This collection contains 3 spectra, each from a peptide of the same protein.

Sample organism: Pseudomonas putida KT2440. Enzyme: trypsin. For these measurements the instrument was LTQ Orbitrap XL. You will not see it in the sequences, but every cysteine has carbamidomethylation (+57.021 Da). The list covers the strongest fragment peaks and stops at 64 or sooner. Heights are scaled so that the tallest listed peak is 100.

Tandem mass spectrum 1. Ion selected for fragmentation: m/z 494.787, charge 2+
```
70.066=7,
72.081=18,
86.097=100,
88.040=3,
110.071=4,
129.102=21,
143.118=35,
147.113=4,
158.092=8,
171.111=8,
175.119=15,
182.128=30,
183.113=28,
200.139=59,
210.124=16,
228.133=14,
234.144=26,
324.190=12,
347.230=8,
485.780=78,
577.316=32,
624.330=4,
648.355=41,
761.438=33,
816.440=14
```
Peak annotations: {"y_1 +K": 147.11, "y_2 +S": 234.14, "y_3 +I": 347.23, "y_5 +TE": 577.32, "y_6 +A": 648.36, "y_7 +L": 761.44, "b_2 +QV": 228.13, "y_1-H2O": 129.10, "b_2-H2O": 210.12, "b_3-NH3": 324.19, "b_6-H2O": 624.33, "a_2": 200.14, "prec-H2O^2": 485.78, "Imm-V": 72.08, "Imm-L/I": 86.10}
ID: QVLATEISK (confidence 0.99)

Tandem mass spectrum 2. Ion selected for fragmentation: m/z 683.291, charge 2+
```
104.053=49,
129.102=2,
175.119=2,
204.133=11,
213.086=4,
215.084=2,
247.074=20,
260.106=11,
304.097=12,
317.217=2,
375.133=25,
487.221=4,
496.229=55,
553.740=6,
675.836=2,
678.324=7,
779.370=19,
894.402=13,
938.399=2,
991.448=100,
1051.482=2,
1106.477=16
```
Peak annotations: {"y_1 +R": 175.12, "y_5": 678.32, "y_6 +T": 779.37, "y_7 +D": 894.40, "y_8 +P": 991.45, "y_8^2": 496.23, "y_9 +D": 1106.48, "y_9^2": 553.74, "b_3 +AGM": 260.11, "b_4 +D": 375.13, "y_8-H2O^2": 487.22, "int. DP": 213.09, "int. MD": 247.07, "int. GMD": 304.10, "Imm-M": 104.05}
ID: AGMDPDTCELTR (confidence 0.99)

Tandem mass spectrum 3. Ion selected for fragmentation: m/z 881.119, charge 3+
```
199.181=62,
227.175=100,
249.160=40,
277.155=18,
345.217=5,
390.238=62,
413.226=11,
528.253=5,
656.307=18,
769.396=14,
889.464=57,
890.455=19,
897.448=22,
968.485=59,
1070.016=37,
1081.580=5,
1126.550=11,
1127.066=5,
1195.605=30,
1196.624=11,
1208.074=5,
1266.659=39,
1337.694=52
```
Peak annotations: {"y_3 +THR": 413.23, "y_4 +D": 528.25, "y_5 +Q": 656.31, "y_6 +L": 769.40, "y_7 +Q": 897.45, "y_8 +A": 968.49, "y_9 +I": 1081.58, "y_10 +N": 1195.61, "y_11 +A": 1266.66, "y_12 +A": 1337.69, "y_16^2": 889.46, "y_19^2 +SCN": 1070.02, "y_20^2 +I": 1126.55, "y_21^2 +Y": 1208.07, "b_2 +IL": 227.18, "b_3 +Y": 390.24, "a_2": 199.18, "int. LY-CO": 249.16, "int. LY": 277.16}
ID: ILYISCNPETLAANIAQLQDTHR (confidence 0.99)

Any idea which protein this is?
tRNA/tmRNA (uracil-C(5))-methyltransferase (trmA, Q88E14).

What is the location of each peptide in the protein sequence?
QVLATEISK (229-237), AGMDPDTCELTR (298-309), ILYISCNPETLAANIAQLQDTHR (314-336).

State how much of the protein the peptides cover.
Sequence coverage: 44/361 residues, 12%.